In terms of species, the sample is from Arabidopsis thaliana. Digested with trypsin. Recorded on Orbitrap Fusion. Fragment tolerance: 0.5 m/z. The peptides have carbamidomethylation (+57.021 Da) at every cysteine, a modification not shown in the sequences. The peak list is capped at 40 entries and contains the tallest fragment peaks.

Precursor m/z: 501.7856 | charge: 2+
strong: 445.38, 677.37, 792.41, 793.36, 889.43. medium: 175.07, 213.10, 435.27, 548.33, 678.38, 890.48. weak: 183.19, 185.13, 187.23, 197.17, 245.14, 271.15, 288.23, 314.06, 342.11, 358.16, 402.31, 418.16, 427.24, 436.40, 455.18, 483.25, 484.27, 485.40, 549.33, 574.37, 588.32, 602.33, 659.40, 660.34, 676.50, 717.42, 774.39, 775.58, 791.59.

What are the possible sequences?
- LPDELFIR (confident, 99%)

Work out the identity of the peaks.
[(175.07, "y1 +R"), (288.23, "y2 +I"), (435.27, "y3 +F"), (548.33, "y4 +L"), (677.37, "y5 +E"), (792.41, "y6 +D"), (889.43, "y7 +P"), (445.38, "y7(2+)"), (455.18, "b4"), (271.15, "y2-17"), (418.16, "y3-17"), (659.40, "y5-18"), (774.39, "y6-18"), (183.19, "a2"), (427.24, "a4"), (549.33, "y4 13C"), (678.38, "y5 13C"), (793.36, "y6 13C"), (890.48, "y7 13C")]

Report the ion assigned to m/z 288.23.
Assignment for m/z 288.23: y2, i.e. the last 2 residues (IR), charge 1+.

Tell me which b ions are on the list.
b4.

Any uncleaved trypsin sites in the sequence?
The peptide contains none.